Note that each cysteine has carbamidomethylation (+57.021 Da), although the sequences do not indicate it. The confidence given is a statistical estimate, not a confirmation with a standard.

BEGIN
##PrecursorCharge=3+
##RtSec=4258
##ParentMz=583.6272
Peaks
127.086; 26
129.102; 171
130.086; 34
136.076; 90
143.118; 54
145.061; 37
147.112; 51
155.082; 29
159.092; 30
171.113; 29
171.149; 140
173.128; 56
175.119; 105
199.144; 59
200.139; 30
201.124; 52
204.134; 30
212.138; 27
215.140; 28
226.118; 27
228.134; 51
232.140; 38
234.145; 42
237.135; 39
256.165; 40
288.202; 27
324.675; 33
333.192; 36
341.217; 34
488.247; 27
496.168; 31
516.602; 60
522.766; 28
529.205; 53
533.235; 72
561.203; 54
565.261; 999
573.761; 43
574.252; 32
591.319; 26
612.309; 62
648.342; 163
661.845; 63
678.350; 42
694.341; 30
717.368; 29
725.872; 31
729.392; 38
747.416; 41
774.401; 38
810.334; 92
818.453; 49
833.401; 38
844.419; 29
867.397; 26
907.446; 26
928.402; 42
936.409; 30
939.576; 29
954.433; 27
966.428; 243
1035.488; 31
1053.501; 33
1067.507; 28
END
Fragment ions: 147.112 y_1, 591.319 y_6, 648.342 y_7, 324.675 y_7++, 747.416 y_8, 818.453 y_9, 612.309 y_12++, 661.845 y_13++, 725.872 y_14++, 774.401 y_15++, 516.602 y_15+++, 145.061 b_2, 129.102 y_1-H2O, 130.086 y_1-NH3, 729.392 y_8-H2O, 717.368 y_14-NH3++, 136.076 Imm-Y
Call: SGGPQVNYQAVGSGSGRK (prob. 99%)
Theoretical neutral mass: 1747.8602 Da; Precursor error: -0.2 ppm; Cleavages seen: 10 of 17; Neutral mass: 1747.860 Da

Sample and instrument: Sample conditions: organism: Synechococcus; treatment: uninfected. Enzyme used for proteolysis: trypsin. Note that the data were acquired on Q Exactive with HCD fragmentation.